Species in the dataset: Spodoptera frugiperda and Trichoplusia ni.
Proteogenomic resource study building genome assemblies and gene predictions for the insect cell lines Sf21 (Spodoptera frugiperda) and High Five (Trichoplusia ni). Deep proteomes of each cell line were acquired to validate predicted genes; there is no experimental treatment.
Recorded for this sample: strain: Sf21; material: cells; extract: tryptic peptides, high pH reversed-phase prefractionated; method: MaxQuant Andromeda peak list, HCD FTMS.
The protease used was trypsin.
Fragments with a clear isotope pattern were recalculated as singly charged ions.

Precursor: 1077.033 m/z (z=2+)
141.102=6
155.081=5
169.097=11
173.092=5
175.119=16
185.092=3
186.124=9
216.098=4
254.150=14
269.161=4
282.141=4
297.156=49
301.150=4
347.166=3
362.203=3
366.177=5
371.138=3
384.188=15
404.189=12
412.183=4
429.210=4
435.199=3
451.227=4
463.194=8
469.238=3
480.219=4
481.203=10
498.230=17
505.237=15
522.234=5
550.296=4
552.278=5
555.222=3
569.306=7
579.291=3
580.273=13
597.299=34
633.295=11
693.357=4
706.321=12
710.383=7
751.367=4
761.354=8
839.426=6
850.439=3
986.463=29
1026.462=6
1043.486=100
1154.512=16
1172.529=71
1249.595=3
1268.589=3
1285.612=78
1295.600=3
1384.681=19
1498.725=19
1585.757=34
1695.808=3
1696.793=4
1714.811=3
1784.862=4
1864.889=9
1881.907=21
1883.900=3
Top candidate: ATVPAQSNVIEGPQQQTGGDR, firm
Elemental formula: C88H145N29O34; Backbone bonds with an ion: 16 of 20; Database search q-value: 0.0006; Precursor neutral mass: 2152.051 Da
Peak annotations: 1043.486 [y10]; 1285.612 [y12]; 1172.529 [y11]; 297.156 [internal PAQ]; 1585.757 [y15]; 597.299 [internal PAQSNV]; 986.463 [y9]; 1881.907 [y18]; 1498.725 [y14]; 1384.681 [y13]; 498.230 [internal PAQSN]; 175.119 [y1]; 1154.512 [y11-H2O]; 384.188 [internal PAQS]; 505.237 [y5]; 254.150 [b3-H2O]; 404.189 [y4]; 633.295 [y6]; 169.097 [internal PA]; 1864.889 [y18-NH3]; 761.354 [y7]; 141.102 [internal PA-CO]; 1026.462 [y10-NH3]; 155.081 [b2-H2O]; 173.092 [b2]; 412.183 [internal EGPQ]; 550.296 [b6-H2O]; 301.150 [internal SNV]; 1696.793 [y16-NH3]; 1784.862 [y17]; 429.210 [internal QSNV]; 216.098 [internal QS]; 751.367 [b8-H2O]; 1268.589 [y12-NH3]; 347.166 [y3]; 1695.808 [y16-H2O]; 850.439 [b9-H2O]